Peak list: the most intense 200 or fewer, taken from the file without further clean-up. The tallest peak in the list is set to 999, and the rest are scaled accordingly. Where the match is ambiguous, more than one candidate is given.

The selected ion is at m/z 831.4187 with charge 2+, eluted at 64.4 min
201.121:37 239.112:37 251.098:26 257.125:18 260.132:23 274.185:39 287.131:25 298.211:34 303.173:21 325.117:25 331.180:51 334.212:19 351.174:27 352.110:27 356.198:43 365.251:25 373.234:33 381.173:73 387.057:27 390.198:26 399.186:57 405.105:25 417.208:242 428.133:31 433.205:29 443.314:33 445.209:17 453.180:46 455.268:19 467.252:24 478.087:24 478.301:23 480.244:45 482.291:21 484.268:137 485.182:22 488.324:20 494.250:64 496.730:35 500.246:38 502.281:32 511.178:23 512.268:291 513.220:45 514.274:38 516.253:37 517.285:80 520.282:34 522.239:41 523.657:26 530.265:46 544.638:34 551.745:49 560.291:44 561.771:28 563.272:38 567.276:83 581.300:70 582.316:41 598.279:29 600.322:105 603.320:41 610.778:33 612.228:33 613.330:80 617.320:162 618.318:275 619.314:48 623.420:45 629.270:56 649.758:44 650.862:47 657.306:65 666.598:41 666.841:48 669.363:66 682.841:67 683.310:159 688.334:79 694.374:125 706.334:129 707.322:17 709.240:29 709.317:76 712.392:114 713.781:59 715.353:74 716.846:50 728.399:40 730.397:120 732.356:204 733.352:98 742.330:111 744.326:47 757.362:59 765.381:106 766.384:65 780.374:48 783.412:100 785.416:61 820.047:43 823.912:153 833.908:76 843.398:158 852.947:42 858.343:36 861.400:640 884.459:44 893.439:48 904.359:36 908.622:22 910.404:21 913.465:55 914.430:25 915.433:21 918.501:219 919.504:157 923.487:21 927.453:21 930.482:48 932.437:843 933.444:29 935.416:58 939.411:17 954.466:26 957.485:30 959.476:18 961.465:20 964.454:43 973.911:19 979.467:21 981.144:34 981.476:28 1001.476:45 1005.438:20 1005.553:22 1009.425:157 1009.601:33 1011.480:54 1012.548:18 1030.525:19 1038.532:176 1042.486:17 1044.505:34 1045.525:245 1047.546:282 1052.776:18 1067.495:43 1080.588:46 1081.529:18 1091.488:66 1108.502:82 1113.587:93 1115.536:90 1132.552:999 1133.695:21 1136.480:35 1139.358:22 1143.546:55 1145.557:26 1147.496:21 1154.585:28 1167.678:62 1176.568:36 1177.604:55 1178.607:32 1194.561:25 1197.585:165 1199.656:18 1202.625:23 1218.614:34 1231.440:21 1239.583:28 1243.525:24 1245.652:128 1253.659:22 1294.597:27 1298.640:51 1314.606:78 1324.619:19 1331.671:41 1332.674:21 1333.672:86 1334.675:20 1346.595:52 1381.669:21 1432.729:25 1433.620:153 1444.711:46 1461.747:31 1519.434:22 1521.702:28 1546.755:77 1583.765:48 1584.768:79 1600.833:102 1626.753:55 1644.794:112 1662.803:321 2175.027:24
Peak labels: 274.185 [y2 +VR], 618.318 [y5 +TQD], 732.356 [y6 +N], 861.400 [y7 +E], 932.437 [y8 +A], 1045.525 [y9 +L], 1132.552 [y10 +S], 1245.652 [y11 +I], 666.841 [y12++ +S], 201.121 [b2 +SL], 617.320 [b6], 730.397 [b7 +L], 930.482 [b9 +AE], 1044.505 [b10 +N], 1145.557 [b11 +T], 500.246 [y4-NH3], 843.398 [y7-H2O], 914.430 [y8-H2O], 1115.536 [y10-NH3], 1444.711 [y13-NH3], 399.186 [b4-H2O], 512.268 [b5-H2O], 712.392 [b7-H2O], 783.412 [b8-H2O], 915.433 [y8-H2O isotope], 933.444 [y8 isotope]
Peptide call: SLESISLAENTQDVR (prob. 99%)
Mods: none
Theoretical neutral mass: 1660.8268 Da
Precursor mass error: -2.4 ppm
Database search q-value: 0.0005
Species: Homo sapiens
Peptide ends: one end was not made by the enzyme
Residues whose order the peaks leave open: S1-L2, Q12-D13, V14-R15

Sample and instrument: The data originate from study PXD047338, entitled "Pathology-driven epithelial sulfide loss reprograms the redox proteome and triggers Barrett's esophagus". Sampled organism(s): Homo sapiens. Experimental condition: material: esophageal biopsy. Protein cleavage by trypsin. Spectrometer: timsTOF Pro 2.